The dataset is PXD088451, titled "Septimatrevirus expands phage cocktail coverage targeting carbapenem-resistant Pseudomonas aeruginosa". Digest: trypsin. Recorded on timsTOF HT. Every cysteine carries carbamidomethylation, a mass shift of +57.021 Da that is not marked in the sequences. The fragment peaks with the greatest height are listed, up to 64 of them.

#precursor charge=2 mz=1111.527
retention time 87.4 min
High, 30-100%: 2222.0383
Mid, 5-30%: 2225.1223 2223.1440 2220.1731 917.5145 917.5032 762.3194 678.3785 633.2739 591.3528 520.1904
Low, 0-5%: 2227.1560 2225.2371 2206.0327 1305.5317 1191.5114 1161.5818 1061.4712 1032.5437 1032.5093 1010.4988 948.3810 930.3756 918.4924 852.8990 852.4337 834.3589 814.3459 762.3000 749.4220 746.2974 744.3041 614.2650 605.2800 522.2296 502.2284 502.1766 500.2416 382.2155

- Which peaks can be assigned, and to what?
  m/z 591.3528: y5
m/z 678.3785: y6
m/z 749.4220: y7
m/z 917.5145: y9
m/z 1032.5437: y10
m/z 1161.5818: y11
m/z 520.1904: b5
m/z 633.2739: b6
m/z 762.3194: b7
m/z 948.3810: b9
m/z 1061.4712: b10
m/z 1305.5317: b12
m/z 502.1766: b5-18
m/z 744.3041: b7-18
m/z 930.3756: b9-18
m/z 605.2800: a6
m/z 2222.0383: prec

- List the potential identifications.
  EGMMAIEADIEDPAASPIFSK - confident

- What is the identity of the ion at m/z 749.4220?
  The annotation at m/z 749.4220 is y7, which stands for the last 7 residues (ASPIFSK), charge 1+.